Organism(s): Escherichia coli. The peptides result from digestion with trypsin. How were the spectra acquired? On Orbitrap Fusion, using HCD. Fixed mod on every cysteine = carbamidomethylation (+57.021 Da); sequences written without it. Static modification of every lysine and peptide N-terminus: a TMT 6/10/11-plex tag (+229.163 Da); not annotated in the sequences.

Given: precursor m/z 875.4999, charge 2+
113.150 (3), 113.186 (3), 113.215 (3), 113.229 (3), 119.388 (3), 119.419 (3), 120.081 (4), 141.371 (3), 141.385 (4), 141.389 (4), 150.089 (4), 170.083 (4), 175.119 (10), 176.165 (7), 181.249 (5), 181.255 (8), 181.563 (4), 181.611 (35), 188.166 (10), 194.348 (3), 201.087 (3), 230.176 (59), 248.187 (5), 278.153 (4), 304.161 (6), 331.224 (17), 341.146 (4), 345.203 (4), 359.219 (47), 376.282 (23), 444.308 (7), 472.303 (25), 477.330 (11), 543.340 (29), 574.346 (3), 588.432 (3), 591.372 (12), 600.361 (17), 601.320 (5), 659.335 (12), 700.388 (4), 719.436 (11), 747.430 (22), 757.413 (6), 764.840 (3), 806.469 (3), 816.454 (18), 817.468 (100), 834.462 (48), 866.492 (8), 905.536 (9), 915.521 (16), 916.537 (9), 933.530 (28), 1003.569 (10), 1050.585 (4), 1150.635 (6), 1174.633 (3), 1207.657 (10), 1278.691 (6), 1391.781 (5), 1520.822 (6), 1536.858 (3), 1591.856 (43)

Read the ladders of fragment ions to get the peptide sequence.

The neutral mass is 1748.985 Da for the 2+ precursor at m/z 875.4999.

The y series goes from the C-terminus, and its starting value is water plus a proton (19.018):
y1 376.282: +357.264 = K(+229.16)
y2 477.330: +101.048 = T
y3 591.372: +114.042 = N
y5 817.468: +226.096 = a gap (could be E + P, in either order)
y6 916.537: +99.069 = V
y7 1003.569: +87.032 = S
y8 1150.635: +147.066 = F
y9 1207.657: +57.022 = G
y10 1278.691: +71.034 = A
y11 1391.781: +113.090 = L/I
MH+ exceeds the last y ion by 358.21, corresponding to E with the terminal +229.16

We read the b series from the N-terminus, starting from a proton (1.007):
b1 359.219: +358.212 = E with the terminal +229.16
b2 472.303: +113.084 = L/I
b3 543.340: +71.037 = A
b4 600.361: +57.021 = G
b5 747.430: +147.069 = F
b6 834.462: +87.032 = S
b7 933.530: +99.068 = V

Combined: ELAGFSV[226.096 Da]NTK. These steps give only the mass of each gap. Mass does not tell L from I, so L stands for either.

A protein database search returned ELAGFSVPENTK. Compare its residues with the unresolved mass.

226.096 Da is PE, whose residues add up to 226.095.
Total: 1748.971 Da calculated, 1748.985 Da from the precursor.

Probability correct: 99%
Peaks accounted for: 817.468 y5, 834.462 b6, 359.219 b1, 543.340 b3, 933.530 b7, 472.303 b2, 376.282 y1, 747.430 b5, 816.454 b6-H2O, 331.224 a1, 600.361 b4, 915.521 b7-H2O, 591.372 y3, 719.436 a5, 477.330 y2, 1003.569 y7, 1207.657 y9, 905.536 a7, 916.537 y6, 866.492 precursor-H2O^2, 444.308 a2, 1278.691 y10, 1150.635 y8, 1391.781 y11, 341.146 int(PEN), 120.081 imm. F, 574.346 y3-NH3, 806.469 a6